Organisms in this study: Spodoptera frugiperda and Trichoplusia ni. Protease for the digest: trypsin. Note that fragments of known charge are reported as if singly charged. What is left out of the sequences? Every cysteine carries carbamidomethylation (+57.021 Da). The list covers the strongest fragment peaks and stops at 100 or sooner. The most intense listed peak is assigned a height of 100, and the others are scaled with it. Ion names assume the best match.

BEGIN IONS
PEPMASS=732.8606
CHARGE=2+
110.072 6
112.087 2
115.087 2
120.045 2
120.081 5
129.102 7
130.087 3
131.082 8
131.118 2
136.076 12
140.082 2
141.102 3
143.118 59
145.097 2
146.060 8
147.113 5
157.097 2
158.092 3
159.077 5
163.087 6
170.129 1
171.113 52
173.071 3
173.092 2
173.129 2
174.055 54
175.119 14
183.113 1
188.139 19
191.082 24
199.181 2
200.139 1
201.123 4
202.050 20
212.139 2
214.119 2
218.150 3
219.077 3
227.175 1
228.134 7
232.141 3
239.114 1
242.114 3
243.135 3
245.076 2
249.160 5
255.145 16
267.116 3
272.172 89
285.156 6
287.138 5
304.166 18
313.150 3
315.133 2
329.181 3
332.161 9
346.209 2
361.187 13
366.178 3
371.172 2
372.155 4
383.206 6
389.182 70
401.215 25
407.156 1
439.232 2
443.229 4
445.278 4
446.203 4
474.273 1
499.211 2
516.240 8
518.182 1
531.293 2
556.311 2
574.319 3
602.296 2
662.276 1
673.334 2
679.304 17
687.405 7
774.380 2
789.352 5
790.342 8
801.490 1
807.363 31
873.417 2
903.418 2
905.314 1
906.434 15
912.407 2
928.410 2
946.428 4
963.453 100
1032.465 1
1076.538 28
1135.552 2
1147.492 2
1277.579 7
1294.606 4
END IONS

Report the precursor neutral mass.
Result 1463.707 Da; calc: (m/z − 1.00728) × 2.

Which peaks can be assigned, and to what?
y1 at 175.12; y2 at 272.17; y3 at 401.22; y4 at 516.24; y5 at 679.30; y6 at 807.36; y7 at 906.43; y8 at 963.45; y9 at 1076.54; y10 at 1294.61; b2 at 171.11; b3 at 389.18; y1-NH3 at 158.09; y2-NH3 at 255.15; y3-H2O at 383.21; y4-NH3 at 499.21; y5-NH3 at 662.28; y6-H2O at 789.35; y6-NH3 at 790.34; y8-NH3 at 946.43; y10-NH3 at 1277.58; b3-H2O at 371.17; a2 at 143.12; a3 at 361.19; int(GV-CO) at 129.10; int(GV) at 157.10; int(VQ-CO) at 200.14; int(VQ) at 228.13; int(DE) at 245.08; int(GVQ) at 285.16; int(LW[+31.9898]-CO) at 304.17; int(LW[+31.9898]) at 332.16; int(QYD) at 407.16; imm. R-NH3 at 112.09; imm. Y at 136.08

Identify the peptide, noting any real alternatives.
1. GLW[+31.9898]IGVQYDEPR: good

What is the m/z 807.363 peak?
The annotation at m/z 807.363 is y6, which stands for the last 6 residues (QYDEPR), charge 1+.

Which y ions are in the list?
y1, y2, y3, y4, y5, y6, y7, y8, y9 and y10.

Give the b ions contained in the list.
b2 and b3.

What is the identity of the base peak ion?
Peak at m/z 963.453, assigned y8: the last 8 residues (GVQYDEPR), charge 1+.